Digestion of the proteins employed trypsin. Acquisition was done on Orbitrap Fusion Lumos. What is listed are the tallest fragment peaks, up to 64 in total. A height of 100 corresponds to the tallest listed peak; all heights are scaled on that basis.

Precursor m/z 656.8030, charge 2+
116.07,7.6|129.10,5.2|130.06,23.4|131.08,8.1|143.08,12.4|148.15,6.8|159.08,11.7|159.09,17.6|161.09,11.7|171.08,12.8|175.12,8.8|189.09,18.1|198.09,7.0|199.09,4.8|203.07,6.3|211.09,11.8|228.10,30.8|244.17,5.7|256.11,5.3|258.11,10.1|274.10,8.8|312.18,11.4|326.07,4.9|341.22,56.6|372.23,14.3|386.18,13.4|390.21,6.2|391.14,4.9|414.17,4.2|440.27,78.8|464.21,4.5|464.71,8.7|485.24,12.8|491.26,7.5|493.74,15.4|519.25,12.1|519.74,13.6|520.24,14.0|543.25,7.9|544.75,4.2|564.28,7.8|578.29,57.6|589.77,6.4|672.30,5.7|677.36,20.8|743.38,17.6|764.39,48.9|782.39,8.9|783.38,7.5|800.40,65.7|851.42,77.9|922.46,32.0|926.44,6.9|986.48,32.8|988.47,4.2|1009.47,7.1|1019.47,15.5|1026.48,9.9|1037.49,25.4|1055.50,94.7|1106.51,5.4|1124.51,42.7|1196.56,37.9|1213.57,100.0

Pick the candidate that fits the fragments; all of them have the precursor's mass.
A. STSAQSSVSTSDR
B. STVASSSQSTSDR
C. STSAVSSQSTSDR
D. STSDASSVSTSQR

It is D, STSDASSVSTSQR.

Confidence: 99%
Peak annotations:
ion	m/z
y8	851.42
y5	578.29
y7	764.39
y11	1124.51
y9	922.46
y10	1037.49
y6	677.36
b2	189.09
y10-H2O	1019.47
b2-H2O	171.08
y10(2+)	519.25
a2	161.09
b3-H2O	258.11
SDA internal	274.10
y1	175.12
y4	491.26
y3	390.21
y11-H2O	1106.51
b4	391.14